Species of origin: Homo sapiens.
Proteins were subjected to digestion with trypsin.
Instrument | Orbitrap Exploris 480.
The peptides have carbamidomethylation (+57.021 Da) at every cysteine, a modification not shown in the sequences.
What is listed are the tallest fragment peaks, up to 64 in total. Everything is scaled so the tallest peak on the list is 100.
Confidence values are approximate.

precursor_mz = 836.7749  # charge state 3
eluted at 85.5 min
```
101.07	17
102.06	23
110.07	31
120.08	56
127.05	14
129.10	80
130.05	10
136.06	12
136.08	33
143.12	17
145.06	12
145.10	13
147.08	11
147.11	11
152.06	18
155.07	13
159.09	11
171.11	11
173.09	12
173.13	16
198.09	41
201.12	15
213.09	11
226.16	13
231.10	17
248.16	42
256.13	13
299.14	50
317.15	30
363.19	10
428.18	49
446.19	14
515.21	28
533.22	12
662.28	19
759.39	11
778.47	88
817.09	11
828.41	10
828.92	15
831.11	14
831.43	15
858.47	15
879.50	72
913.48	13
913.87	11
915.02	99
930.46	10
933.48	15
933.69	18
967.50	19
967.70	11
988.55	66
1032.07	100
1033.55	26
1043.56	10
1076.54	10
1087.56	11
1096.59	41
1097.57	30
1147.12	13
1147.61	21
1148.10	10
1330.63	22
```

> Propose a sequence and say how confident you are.
[Carbamyl]-TATESFASDPILYRPVAVALDTK (confidence 0.90)

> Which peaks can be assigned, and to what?
- E immonium, 102.06
- F immonium, 120.08
- y1-H2O, 129.10
- Y immonium, 136.08
- internal-VA-CO, 143.12
- b1, 145.06
- y1, 147.11
- internal-VA, 171.11
- y3-H2O^2+, 173.09
- b2-H2O, 198.09
- internal-DP, 213.09
- internal-TE, 231.10
- y2, 248.16
- b3-H2O, 299.14
- b3, 317.15
- y3, 363.19
- b4-H2O, 428.18
- b4, 446.19
- b5-H2O, 515.21
- b5, 533.22
- b6-H2O, 662.28
- y14^2+, 778.47
- p-NH3^3+, 831.11
- y16^2+, 879.50
- y17^2+, 915.02
- y18^2+, 988.55
- y19^2+, 1032.07
- y20^2+, 1096.59
- y21^2+, 1147.12

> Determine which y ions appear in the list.
y1, y2, y3, y14, y16, y17, y18, y19, y20 and y21.

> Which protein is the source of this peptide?
Pyruvate kinase PKM (PKM, P14618), residues 93 to 115.

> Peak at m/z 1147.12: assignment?
The annotation at m/z 1147.12 is y21^2+, which stands for the last 21 residues (TESFASDPILYRPVAVALDTK), charge 2+.